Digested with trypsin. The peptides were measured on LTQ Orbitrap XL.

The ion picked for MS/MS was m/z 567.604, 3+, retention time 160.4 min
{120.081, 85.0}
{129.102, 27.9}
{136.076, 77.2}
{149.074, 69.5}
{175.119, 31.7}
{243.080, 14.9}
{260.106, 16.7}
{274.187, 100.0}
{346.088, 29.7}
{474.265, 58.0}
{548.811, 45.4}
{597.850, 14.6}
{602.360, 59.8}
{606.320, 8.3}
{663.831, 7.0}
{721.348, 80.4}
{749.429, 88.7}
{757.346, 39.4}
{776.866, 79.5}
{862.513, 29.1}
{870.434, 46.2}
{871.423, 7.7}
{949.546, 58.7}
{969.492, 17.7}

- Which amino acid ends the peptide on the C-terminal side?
  Arginine (R)

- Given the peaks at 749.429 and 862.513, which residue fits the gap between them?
  Difference 113.084, in line with leucine or isoleucine (L/I) (residue mass 113.084).

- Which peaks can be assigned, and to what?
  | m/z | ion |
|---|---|
| 175.119 | y1+ +R |
| 274.187 | y2+ +V |
| 474.265 | y4+ +AE |
| 602.360 | y5+ +K |
| 749.429 | y6+ +F |
| 862.513 | y7+ +L |
| 949.546 | y8+ +S |
| 548.811 | y9++ +F |
| 606.320 | y10++ +D |
| 663.831 | y11++ +D |
| 721.348 | y12++ +D |
| 260.106 | b2+ +MQ |
| 776.866 | y13-NH3++ |
| 243.080 | b2-NH3+ |
| 346.088 | int. DDD |
| 120.081 | imm(F) |

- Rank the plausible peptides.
  MQDDDFSLFKAEVR
Estimated confidence: secure

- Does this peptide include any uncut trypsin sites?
  1: after K10.